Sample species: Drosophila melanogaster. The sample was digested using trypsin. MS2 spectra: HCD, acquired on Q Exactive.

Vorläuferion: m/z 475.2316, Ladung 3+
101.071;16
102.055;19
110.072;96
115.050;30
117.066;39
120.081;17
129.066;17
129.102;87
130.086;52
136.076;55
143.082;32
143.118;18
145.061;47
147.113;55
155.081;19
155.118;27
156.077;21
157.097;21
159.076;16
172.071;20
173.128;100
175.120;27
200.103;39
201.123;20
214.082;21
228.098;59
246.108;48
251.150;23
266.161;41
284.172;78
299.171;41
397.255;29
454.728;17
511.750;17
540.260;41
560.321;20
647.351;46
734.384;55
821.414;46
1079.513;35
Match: SGTVGGGSSSSYLHK
Conf.: 99%
Runners-up: none in contention
Mods: none
Calculated monoisotopic mass: 1422.6739 Da
Intensity explained: 79%
Protein: RE24907p (Saf-B, Q8IGV1)
Protein positions: 797-811
Taxon: Drosophila melanogaster
Observed mass: 1422.673 Da
Residues whose order the peaks leave open: S1-G2
What each peak is: 110.07: immonium H; 115.05: int. GG; 117.07: a2; 129.10: y1-H2O; 130.09: y1-NH3; 136.08: immonium Y; 145.06: b2; 147.11: y1; 157.10: int. VG; 159.08: int. GT; 172.07: int. GGG; 173.13: int. TV-CO; 201.12: int. TV; 228.10: b3-H2O; 246.11: b3; 251.15: int. LH; 266.16: y2-H2O; 284.17: y2; 397.26: y3; 454.73: y8^2; 511.75: y10^2; 540.26: y11^2; 560.32: y4; 647.35: y5; 734.38: y6; 821.41: y7; 1079.51: y11